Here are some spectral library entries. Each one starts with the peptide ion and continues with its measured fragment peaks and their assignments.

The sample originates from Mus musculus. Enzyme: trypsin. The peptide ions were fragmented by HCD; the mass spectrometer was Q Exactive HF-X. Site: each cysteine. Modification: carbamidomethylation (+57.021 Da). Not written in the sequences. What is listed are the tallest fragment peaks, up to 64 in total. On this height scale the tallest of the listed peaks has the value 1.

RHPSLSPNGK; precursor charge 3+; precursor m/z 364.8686
702.379/0.303 = y7
678.369/0.134 = b6
660.358/0.111 = b6-H2O
650.374/0.063 = a6
615.348/0.177 = y6
591.338/0.113 = b5
563.344/0.093 = a5
502.263/0.382 = y5
485.238/0.084 = y5-NH3
484.253/0.085 = y5-H2O
478.253/0.171 = b4
460.242/0.295 = b4-H2O
415.231/0.679 = y4
400.220/0.136 = y8^2
398.204/0.215 = y4-NH3
397.221/0.110 = y4-H2O
385.210/0.051 = internal PSLS
380.193/0.074
358.867/0.055 = parent-H2O^3
356.156/0.051 = internal SPNG
339.689/0.110 = b6^2
330.684/0.146 = b6-H2O^2
318.178/0.157 = y3
301.151/0.106 = y3-NH3
294.168/1.000 = b2
287.167/0.082 = b5-H2O^2
287.136/0.061
283.141/0.058
282.176/0.051
281.124/0.047
277.142/0.212 = b2-NH3
273.170/0.106
269.125/0.099 = internal PNG
266.173/0.289 = a2
252.145/0.046
249.146/0.102
239.630/0.338 = b4^2
235.120/0.082 = internal HP
233.151/0.046
232.120/0.070
230.625/0.359 = b4-H2O^2
225.633/0.087
216.627/0.291
212.103/0.191 = internal PN
208.119/0.086 = y4^2
204.135/0.235 = y2
201.123/0.048 = internal SL
186.124/0.059 = y2-H2O
185.093/0.223 = internal PS
184.108/0.047 = internal PN-CO
180.088/0.072
175.120/0.097
167.082/0.134 = internal PS-H2O
157.109/0.070
157.097/0.232 = internal PS-CO
147.588/0.157 = b2^2
147.113/0.145 = y1
140.082/0.058
139.098/0.395
139.087/0.055
136.076/0.077
133.590/0.144
130.087/0.148 = y1-NH3
129.103/0.363 = y1-H2O
Match confidence: near certain, 99%

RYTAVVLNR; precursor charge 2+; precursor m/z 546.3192
1032.584/0.123
945.519/0.023
935.529/0.309 = y8
919.509/0.031
917.514/0.159 = b8
900.496/0.032 = b8-NH3
889.528/0.076 = a8
820.501/0.025
803.480/0.173 = b7
775.482/0.068 = a7
772.468/0.204 = y7
690.392/0.350 = b6
673.366/0.091 = b6-NH3
671.417/0.096 = y6
663.394/0.026
662.402/0.097 = a6
600.383/0.033 = y5
591.325/0.200 = b5
574.295/0.063 = b5-NH3
563.325/0.036
537.806/1.000 = parent-NH3^2
537.315/0.123 = parent-H2O^2
529.294/0.073
528.804/0.026
524.307/0.122
516.795/0.029
503.273/0.077
501.317/0.058 = y4
492.256/0.074 = b4
402.243/0.023 = y3
385.222/0.054 = y3-NH3
368.193/0.076
350.181/0.023
335.071/0.161
333.072/0.025
332.206/0.077
320.170/0.031 = b2
306.713/0.021
303.145/0.065 = b2-NH3
292.175/0.032 = a2
275.150/0.141
272.135/0.157 = y2-NH3
255.108/0.075
244.064/0.592
233.128/0.063
228.134/0.028 = internal LN
210.025/0.096
203.127/0.021
178.053/0.235
176.019/0.036
175.119/0.503 = y1
160.042/0.094
159.091/0.028
158.092/0.081 = y1-NH3
158.026/0.037
157.109/0.172 = y1-H2O
153.054/0.023
147.112/0.025
140.081/0.033
136.075/0.063 = imm(Y)
131.070/0.027
129.101/0.080
129.054/0.021
123.026/0.034
Match confidence: near certain, 99%

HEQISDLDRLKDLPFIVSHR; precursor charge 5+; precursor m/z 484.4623
969.538/0.080
943.481/0.111
856.469/0.229
855.478/0.304 = y7
782.406/0.072 = b13^2
758.430/0.288 = y6
742.417/0.076
741.425/0.150
725.868/0.076 = b12^2
710.305/0.115 = b6
611.360/0.500 = y5
608.674/0.099 = y15^3
603.653/0.072
603.310/0.090 = b15^3
593.984/0.226
565.950/0.112
565.626/0.082
516.598/0.104
512.611/0.069
508.249/0.272 = b4
498.276/1.000 = y4
480.264/0.074 = y4-H2O
428.244/0.387 = y7^2
399.209/0.928 = y3
395.166/0.601 = b3
382.182/0.078 = y3-NH3
377.155/0.584 = b3-H2O
359.145/0.097
358.214/0.074 = internal LPF
313.004/0.344
312.176/0.115 = y2
298.144/0.104 = b5^2
278.013/0.393
276.017/0.369
267.108/0.406 = b2
249.643/0.092 = y4^2
245.128/0.267 = internal PF
240.631/0.206
239.113/0.083 = a2
232.119/0.138
225.097/0.071 = internal SH
217.133/0.316 = internal PF-CO
214.036/0.171
212.040/0.392
210.025/0.077
210.007/0.145
205.015/0.092
203.019/0.238
201.123/0.132 = internal IS
200.986/0.096
194.030/0.083
192.980/0.100
179.019/0.245
176.019/0.299
175.118/0.316 = y1
168.993/0.069
166.998/0.180
161.008/0.123
160.042/0.195
153.003/0.087
134.993/0.209
129.101/0.077
122.081/0.261
120.081/0.122 = imm(F)
Match confidence: near certain, 99%

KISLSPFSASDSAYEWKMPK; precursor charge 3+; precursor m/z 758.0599
1500.698/0.073
1341.637/0.092 = y11
1254.598/0.066 = y10
1139.577/0.092 = y9
1052.540/0.085 = y8
1014.638/0.069
981.502/0.166 = y7
915.935/0.072 = y16^2
872.920/0.201 = y15^2 isotope
872.420/0.158 = y15^2
860.502/0.073 = b8
842.493/0.068 = b8-H2O
818.437/0.142 = y6
786.542/0.074
785.528/0.129
777.401/0.161
773.470/0.088 = b7
714.488/0.090
690.377/0.136
689.391/0.170 = y5
601.402/0.280
529.344/0.174 = b5
511.334/0.085 = b5-H2O
503.321/0.116
502.331/0.185
498.816/0.636
491.254/0.076 = y7^2
447.267/0.066
446.229/0.067 = internal WKM
397.215/0.104
375.212/0.207 = y3
369.219/0.087
332.166/0.110 = internal SPF
315.187/0.101
314.154/0.083 = internal SPF-H2O
260.201/0.068
260.045/0.078
245.133/0.068
244.169/0.490 = y2
242.190/0.091 = b2
226.158/0.104 = y2-H2O
217.137/0.100
212.106/0.064
212.044/0.207
210.029/0.356
203.023/0.328
201.127/0.098
199.184/0.074
197.168/0.111
194.034/0.071
185.095/0.100
178.056/0.404
176.023/0.155
173.131/0.065
171.116/0.078
160.045/0.124
159.094/0.156 = imm(W)
147.115/0.224 = y1
136.078/0.248 = imm(Y)
134.996/0.121
130.088/0.078 = y1-NH3
129.104/1.000 = y1-H2O
122.083/0.074
120.083/0.151 = imm(F)
Match confidence: very likely, 90%